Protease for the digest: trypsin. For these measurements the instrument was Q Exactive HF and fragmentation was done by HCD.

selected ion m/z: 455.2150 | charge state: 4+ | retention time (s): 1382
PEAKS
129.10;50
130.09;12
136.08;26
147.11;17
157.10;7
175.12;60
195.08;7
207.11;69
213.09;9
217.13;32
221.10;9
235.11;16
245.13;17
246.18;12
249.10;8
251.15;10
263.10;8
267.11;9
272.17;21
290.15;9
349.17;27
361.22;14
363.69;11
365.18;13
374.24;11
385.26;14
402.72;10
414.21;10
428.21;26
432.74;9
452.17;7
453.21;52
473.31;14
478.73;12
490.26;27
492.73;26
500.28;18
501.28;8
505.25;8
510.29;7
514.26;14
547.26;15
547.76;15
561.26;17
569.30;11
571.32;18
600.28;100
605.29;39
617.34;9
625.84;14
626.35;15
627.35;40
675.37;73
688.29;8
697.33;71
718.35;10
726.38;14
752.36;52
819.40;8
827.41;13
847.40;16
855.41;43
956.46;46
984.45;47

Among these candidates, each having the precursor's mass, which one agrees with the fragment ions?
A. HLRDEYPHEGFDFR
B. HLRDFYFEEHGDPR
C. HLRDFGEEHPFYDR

C fits best. The b and y ions that match come to 2 for A, 3 for B and 13 for C.

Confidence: near certain, 99%
Peak labels:
m/z 600.28: y4
m/z 697.33: y5
m/z 175.12: y1
m/z 453.21: y3
m/z 984.45: b8
m/z 956.46: a8
m/z 855.41: b7
m/z 349.17: y5++
m/z 136.08: immonium Y
m/z 492.73: b8++
m/z 428.21: b7++
m/z 561.26: b9++
m/z 827.41: a7
m/z 363.69: b6++
m/z 251.15: b2
m/z 290.15: y2
m/z 505.25: b4-NH3